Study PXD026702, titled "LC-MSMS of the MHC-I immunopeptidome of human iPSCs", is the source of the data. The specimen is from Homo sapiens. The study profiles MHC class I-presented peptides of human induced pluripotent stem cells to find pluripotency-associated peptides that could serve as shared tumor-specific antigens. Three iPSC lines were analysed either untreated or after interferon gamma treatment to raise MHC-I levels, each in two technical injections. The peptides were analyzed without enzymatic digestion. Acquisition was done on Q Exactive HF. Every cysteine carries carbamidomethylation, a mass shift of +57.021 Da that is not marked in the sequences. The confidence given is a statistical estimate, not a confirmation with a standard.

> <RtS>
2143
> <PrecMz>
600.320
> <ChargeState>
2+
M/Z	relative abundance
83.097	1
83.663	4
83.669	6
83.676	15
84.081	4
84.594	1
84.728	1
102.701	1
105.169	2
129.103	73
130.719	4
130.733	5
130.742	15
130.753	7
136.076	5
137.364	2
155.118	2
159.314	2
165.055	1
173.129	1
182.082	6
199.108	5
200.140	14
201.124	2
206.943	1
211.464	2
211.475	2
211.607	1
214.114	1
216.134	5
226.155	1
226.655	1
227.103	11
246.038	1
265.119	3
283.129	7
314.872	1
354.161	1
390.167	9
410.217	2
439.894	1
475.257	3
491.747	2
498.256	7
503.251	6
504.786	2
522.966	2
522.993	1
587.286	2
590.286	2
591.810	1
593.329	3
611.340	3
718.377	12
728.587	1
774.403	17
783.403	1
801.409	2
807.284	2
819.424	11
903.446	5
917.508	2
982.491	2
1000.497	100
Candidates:
1. AKPEYISKTY (prob. 99%)
PTMs: none | Monoisotopic mass: 1198.6234 Da | Bonds covered: 7 of 9 | Source protein: Nucleolar GTP-binding protein 2 (GNL2, Q13823) | Taxon: Homo sapiens | Observed mass: 1198.625 Da
Peak identities: [(1000.497, "y8"), (774.403, "y6"), (200.140, "b2"), (718.377, "internal PEYISK"), (227.103, "internal PE"), (390.167, "internal PEY"), (498.256, "y4"), (283.129, "y2"), (503.251, "internal PEYI"), (182.082, "y1"), (199.108, "internal PE-CO"), (136.076, "imm(Y)"), (216.134, "internal SK"), (903.446, "y7"), (84.081, "imm(K-NH3)"), (611.340, "y5"), (593.329, "y5-H2O"), (265.119, "y2-H2O"), (917.508, "b8"), (491.747, "y8-H2O²⁺"), (982.491, "y8-H2O"), (590.286, "internal PEYIS"), (201.124, "internal IS"), (173.129, "internal IS-CO"), (226.155, "internal KP"), (591.810, "p-NH3²⁺")]